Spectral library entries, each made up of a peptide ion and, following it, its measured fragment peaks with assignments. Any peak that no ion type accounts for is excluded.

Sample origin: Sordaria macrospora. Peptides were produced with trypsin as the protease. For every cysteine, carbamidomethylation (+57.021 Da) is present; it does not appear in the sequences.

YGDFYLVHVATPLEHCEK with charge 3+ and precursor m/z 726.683
mz 193.097 intensity 20 a2
mz 209.139 intensity 12 int. VH-CO
mz 221.092 intensity 29 b2
mz 235.107 intensity 7 int. DF-CO
mz 237.134 intensity 28 int. VH
mz 263.103 intensity 6 int. DF
mz 277.154 intensity 6 int. YL
mz 283.144 intensity 4 int. FY-CO
mz 298.097 intensity 5 int. HC
mz 311.139 intensity 12 int. FY
mz 320.124 intensity 5 int. GDF
mz 336.119 intensity 63 b3
mz 336.203 intensity 7 int. VHV
mz 350.217 intensity 9 int. LVH
mz 424.223 intensity 9 int. FYL
mz 426.165 intensity 13 int. DFY
mz 436.186 intensity 25 y3
mz 455.193 intensity 19 a4
mz 456.717 intensity 9 y7++
mz 483.185 intensity 8 b4
mz 513.281 intensity 6 int. YLVH
mz 539.250 intensity 7 int. DFYL
mz 573.244 intensity 41 y4
mz 702.285 intensity 26 y5
mz 766.313 intensity 6 int. PLEHCE
mz 815.369 intensity 6 y6
mz 894.411 intensity 6 y7-H2O
mz 912.424 intensity 100 y7
mz 995.458 intensity 11 b8
mz 1007.982 intensity 4 y17++
mz 1013.469 intensity 40 y8
mz 1066.503 intensity 19 y9-H2O
mz 1084.508 intensity 86 y9
mz 1165.557 intensity 6 b10
mz 1166.560 intensity 6 y10-NH3
mz 1183.577 intensity 46 y10
mz 1320.634 intensity 42 y11
mz 1419.695 intensity 7 y12
mz 1420.688 intensity 11 y12 13C
Reliability: 99%

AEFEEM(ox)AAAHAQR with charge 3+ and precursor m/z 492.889
mz 110.071 intensity 43 imm(H)
mz 120.081 intensity 89 imm(F)
mz 173.092 intensity 100 a2
mz 175.119 intensity 26 y1
mz 201.087 intensity 57 b2
mz 249.123 intensity 42 int. EF-CO
mz 256.140 intensity 11 y4++
mz 277.118 intensity 30 int. EF
mz 303.177 intensity 13 y2
mz 362.694 intensity 11 y7++
mz 374.214 intensity 34 y3
mz 468.738 intensity 12 y9-CH4SO++
mz 500.734 intensity 21 y9++
mz 511.272 intensity 48 y4
mz 533.256 intensity 12 y10-CH4SO++
mz 556.250 intensity 19 y10-H2O++
mz 565.254 intensity 15 y10++
mz 582.312 intensity 67 y5
mz 638.789 intensity 21 y11++
mz 653.347 intensity 67 y6
mz 724.385 intensity 61 y7
mz 807.418 intensity 22 y8-CH4SO
mz 871.417 intensity 36 y8
mz 936.464 intensity 18 y9-CH4SO
mz 1000.457 intensity 11 y9
mz 1212.576 intensity 37 y11-CH4SO
Reliability: 99%

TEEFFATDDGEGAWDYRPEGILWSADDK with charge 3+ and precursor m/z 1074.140
mz 231.097 intensity 55 b2
mz 249.123 intensity 9 int. EF-CO
mz 262.140 intensity 28 y2
mz 267.150 intensity 6 int. FF-CO
mz 277.117 intensity 12 int. EF
mz 295.144 intensity 6 int. FF
mz 315.129 intensity 4 int. GEGA
mz 342.130 intensity 10 b3-H2O
mz 360.140 intensity 56 b3
mz 377.166 intensity 9 y3
mz 424.186 intensity 3 int. EFF
mz 448.205 intensity 11 y4
mz 479.214 intensity 9 a4
mz 489.199 intensity 9 b4-H2O
mz 507.211 intensity 23 b4
mz 535.235 intensity 33 y5
mz 636.265 intensity 8 b5-H2O
mz 654.273 intensity 6 b5
mz 707.301 intensity 7 b6-H2O
mz 721.317 intensity 19 y6
mz 832.907 intensity 5 y14++
mz 834.395 intensity 12 y7
mz 1004.505 intensity 10 y9
mz 1140.524 intensity 9 y20++
mz 1141.016 intensity 14 y20++ 13C
mz 1198.037 intensity 11 y21++
mz 1230.601 intensity 18 y11
mz 1240.026 intensity 3 y22-NH3++
mz 1275.567 intensity 8 y23-NH3++
mz 1357.626 intensity 8 y24++
mz 1422.628 intensity 4 b25++
mz 1549.765 intensity 59 y13
mz 1850.854 intensity 10 y15
mz 1978.924 intensity 32 y17
mz 2164.990 intensity 67 y19
mz 2496.103 intensity 77 y22
mz 2567.105 intensity 100 y23
Reliability: 99%

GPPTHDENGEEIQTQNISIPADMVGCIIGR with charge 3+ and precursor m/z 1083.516
mz 230.113 intensity 2 int. QT
mz 232.140 intensity 2 y2
mz 284.124 intensity 1 int. PAD
mz 344.156 intensity 2 int. TQN
mz 345.225 intensity 1 y3
mz 415.163 intensity 1 int. PADM
mz 457.238 intensity 1 int. TQNI
mz 472.216 intensity 1 int. QTQN
mz 675.359 intensity 6 y6
mz 734.307 intensity 1 b7
mz 774.431 intensity 3 y7
mz 848.353 intensity 2 b8
mz 905.474 intensity 8 y8
mz 1020.494 intensity 4 y9
mz 1034.414 intensity 3 b10
mz 1091.531 intensity 3 y10
mz 1145.436 intensity 1 b11-H2O
mz 1163.458 intensity 8 b11
mz 1171.564 intensity 2 y11-NH3
mz 1188.584 intensity 100 y11
mz 1259.523 intensity 1 b12-NH3
mz 1276.543 intensity 12 b12
mz 1301.671 intensity 9 y12
mz 1386.584 intensity 1 b13-H2O
mz 1388.702 intensity 31 y13
mz 1404.602 intensity 10 b13
mz 1487.636 intensity 1 b14-H2O
mz 1501.790 intensity 5 y14
mz 1505.643 intensity 3 b14
mz 1615.684 intensity 1 b15-H2O
mz 1615.832 intensity 3 y15
mz 1729.726 intensity 2 b16-H2O
mz 1747.747 intensity 4 b16
mz 1842.807 intensity 3 b17-H2O
mz 1860.827 intensity 5 b17
mz 1929.852 intensity 3 b18-H2O
mz 2042.925 intensity 2 b19-H2O
mz 2060.958 intensity 1 b19
Reliability: 99%

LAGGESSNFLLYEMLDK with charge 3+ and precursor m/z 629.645
mz 130.085 intensity 4 y1-NH3
mz 136.076 intensity 29 imm(Y)
mz 147.113 intensity 9 y1
mz 157.134 intensity 13 a2
mz 185.128 intensity 8 b2
mz 244.095 intensity 4 int. GGE
mz 244.129 intensity 4 y2-H2O
mz 249.159 intensity 12 int. LY-CO
mz 261.090 intensity 2 int. EM
mz 261.158 intensity 2 int. FL
mz 262.140 intensity 21 y2
mz 265.118 intensity 6 int. YE-CO
mz 277.155 intensity 8 int. LY
mz 293.113 intensity 20 int. YE
mz 315.130 intensity 4 int. AGGE
mz 360.157 intensity 3 int. MLD
mz 375.224 intensity 16 y3
mz 406.195 intensity 10 int. LYE
mz 424.153 intensity 10 int. YEM
mz 428.212 intensity 7 b5
mz 506.264 intensity 25 y4
mz 537.238 intensity 8 int. LYEM
mz 617.293 intensity 9 y5-H2O
mz 635.308 intensity 28 y5
mz 698.312 intensity 10 b8-H2O
mz 699.294 intensity 9 b8-NH3
mz 716.318 intensity 24 b8
mz 798.370 intensity 90 y6
mz 845.379 intensity 9 b9-H2O
mz 846.359 intensity 11 b9-NH3
mz 863.388 intensity 33 b9
mz 893.438 intensity 2 y7-H2O
mz 911.453 intensity 100 y7
mz 959.447 intensity 5 b10-NH3
mz 976.468 intensity 8 b10
mz 1024.538 intensity 28 y8
mz 1171.604 intensity 6 y9
Reliability: 99%

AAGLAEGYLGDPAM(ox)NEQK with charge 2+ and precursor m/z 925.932
mz 136.075 intensity 9 imm(Y)
mz 143.081 intensity 4 b2
mz 147.112 intensity 7 y1
mz 200.102 intensity 26 b3
mz 242.149 intensity 14 int. AGL
mz 258.107 intensity 5 int. AEG
mz 285.192 intensity 31 a4
mz 313.186 intensity 16 b4
mz 356.227 intensity 10 a5
mz 384.223 intensity 9 b5
mz 386.203 intensity 5 y3-H2O
mz 485.273 intensity 5 a6
mz 513.269 intensity 4 b6
mz 518.254 intensity 15 y4
mz 570.285 intensity 4 b7
mz 715.334 intensity 5 b8-H2O
mz 733.342 intensity 5 b8
mz 769.383 intensity 46 y7-CH4SO
mz 816.361 intensity 13 y7-NH3
mz 833.380 intensity 100 y7
mz 941.422 intensity 23 y9-CH4SO
mz 948.402 intensity 6 y8
mz 1005.425 intensity 59 y9
mz 1054.505 intensity 8 y10-CH4SO
mz 1118.510 intensity 31 y10
mz 1274.595 intensity 4 y12-CH4SO
mz 1338.590 intensity 23 y12
mz 1339.594 intensity 30 y12 13C
mz 1467.638 intensity 9 y13
mz 1468.641 intensity 14 y13 13C
Reliability: 99%